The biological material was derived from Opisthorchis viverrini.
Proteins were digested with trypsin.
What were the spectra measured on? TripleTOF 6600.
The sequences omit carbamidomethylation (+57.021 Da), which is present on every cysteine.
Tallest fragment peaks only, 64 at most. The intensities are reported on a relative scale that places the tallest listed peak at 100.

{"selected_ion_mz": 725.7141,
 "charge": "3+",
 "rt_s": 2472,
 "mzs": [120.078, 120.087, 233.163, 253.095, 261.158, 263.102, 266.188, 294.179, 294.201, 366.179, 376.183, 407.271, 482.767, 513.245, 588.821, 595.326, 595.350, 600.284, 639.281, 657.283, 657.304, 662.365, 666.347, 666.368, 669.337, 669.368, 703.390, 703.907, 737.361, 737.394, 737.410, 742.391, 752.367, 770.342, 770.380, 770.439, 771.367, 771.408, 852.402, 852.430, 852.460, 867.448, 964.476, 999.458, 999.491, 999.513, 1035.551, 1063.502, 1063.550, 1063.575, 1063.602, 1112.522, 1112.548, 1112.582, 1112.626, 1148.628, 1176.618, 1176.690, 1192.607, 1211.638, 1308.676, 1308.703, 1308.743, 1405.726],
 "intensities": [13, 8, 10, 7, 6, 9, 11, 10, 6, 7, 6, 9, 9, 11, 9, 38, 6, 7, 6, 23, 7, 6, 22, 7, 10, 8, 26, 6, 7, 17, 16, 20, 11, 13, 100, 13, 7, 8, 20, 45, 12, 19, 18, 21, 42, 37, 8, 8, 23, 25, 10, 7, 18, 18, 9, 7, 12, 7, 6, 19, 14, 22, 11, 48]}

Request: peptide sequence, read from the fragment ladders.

Precursor at m/z 725.7141 and 3+, hence neutral mass 2174.120 Da.

Beginning at water plus a proton (19.018), read the y ions from the C-terminus:
y2 294.179: +275.161 = maybe F + K; order not shown
y ion 595.326: +301.147 = residues left unassigned
y ion 666.368: +71.042 = A
y ion 737.394: +71.026 = A
y ion 852.430: +115.036 = D
y ion 999.491: +147.061 = F
y ion 1112.582: +113.091 = L/I
y ion 1211.638: +99.056 = V
y ion 1308.703: +97.065 = P
Remaining mass between the last y ion and MH+: 866.42 = residues left unassigned

b ladder, read from the N-terminal end, beginning with a proton (1.007):
b2 253.095: +252.088 = maybe D + H; order not shown
b3 366.179: +113.084 = L/I
b4 513.245: +147.066 = F
b5 600.284: +87.039 = S
b6 657.304: +57.020 = G
b7 770.380: +113.076 = L/I
b8 867.448: +97.068 = P
b10 1063.550: +196.102 = maybe P + V; order not shown
b11 1176.618: +113.068 = L/I

These steps get as far as [252.088]LFSGLPPVLFDAA[301.147][275.161], leaving the gaps open. L stands for leucine or isoleucine, which have the same mass.

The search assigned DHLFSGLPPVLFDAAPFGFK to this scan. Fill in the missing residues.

The gap of 252.088 is DH, calculated 252.086.
The gap of 301.147 is PFG, calculated 301.143.
The gap of 275.161 is FK, calculated 275.163.
The peptide's calculated mass is 2174.120 Da.

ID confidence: 0.99
Peak assignments:
120.078 imm F
233.163 int(LF-CO)
253.095 b2+
261.158 int(LF)
263.102 int(FD)
294.179 y2+
366.179 b3+
376.183 int(LFD)
407.271 int(LPPV)
482.767 b9++
513.245 b4+
588.821 b11++
595.326 y5+
600.284 b5+
639.281 b6-H2O+
657.304 b6+
662.365 b12++
666.368 y6+
669.368 int(PPVLFD)
703.390 y13++
737.394 y7+
742.391 a7+
752.367 b7-H2O+
770.380 b7+
852.430 y8+
867.448 b8+
964.476 b9+
999.491 y9+
1063.550 b10+
1112.582 y10+
1176.618 b11+
1211.638 y11+
1308.703 y12+
1405.726 y13+